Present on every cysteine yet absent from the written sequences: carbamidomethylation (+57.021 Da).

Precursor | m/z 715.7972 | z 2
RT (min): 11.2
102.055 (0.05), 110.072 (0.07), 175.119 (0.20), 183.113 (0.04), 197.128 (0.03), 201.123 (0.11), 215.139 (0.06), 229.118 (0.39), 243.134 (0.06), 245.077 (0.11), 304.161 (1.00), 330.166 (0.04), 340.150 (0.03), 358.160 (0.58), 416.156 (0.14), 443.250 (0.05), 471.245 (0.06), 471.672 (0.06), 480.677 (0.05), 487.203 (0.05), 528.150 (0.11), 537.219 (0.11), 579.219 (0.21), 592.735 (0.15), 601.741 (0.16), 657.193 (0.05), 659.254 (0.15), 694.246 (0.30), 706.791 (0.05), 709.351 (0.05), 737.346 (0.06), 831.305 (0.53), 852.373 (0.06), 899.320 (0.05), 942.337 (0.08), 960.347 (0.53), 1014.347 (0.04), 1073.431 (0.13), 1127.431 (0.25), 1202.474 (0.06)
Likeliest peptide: LDEIEHDCDER, probability 0.99
Explained intensity: 97%
Precursor neutral mass: 1429.580 Da
Residues the ladder does not order: C8-D9
Ion assignments: 175.119 = y1+ | 304.161 = y2+ | 579.219 = y4+ | 694.246 = y5+ | 831.305 = y6+ | 416.156 = y6++ | 960.347 = y7+ | 480.677 = y7++ | 1073.431 = y8+ | 537.219 = y8++ | 1202.474 = y9+ | 601.741 = y9++ | 659.254 = y10++ | 229.118 = b2+ | 358.160 = b3+ | 471.245 = b4+ | 737.346 = b6+ | 852.373 = b7+ | 1127.431 = b9+ | 942.337 = y7-H2O+ | 471.672 = y7-H2O++ | 592.735 = y9-H2O++ | 340.150 = b3-H2O+ | 201.123 = a2+ | 330.166 = a3+ | 443.250 = a4+ | 709.351 = a6+ | 706.791 = parent-H2O++ | 215.139 = internal EI-CO | 243.134 = internal EI | 245.077 = internal DE | 487.203 = internal DEIE | 528.150 = internal HDCD | 102.055 = imm E | 110.072 = imm H

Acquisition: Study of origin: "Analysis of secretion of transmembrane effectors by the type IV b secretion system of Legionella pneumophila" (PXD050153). organism=Legionella pneumophila. The digesting enzyme was trypsin. Instrument: Q Exactive (fragmentation by HCD).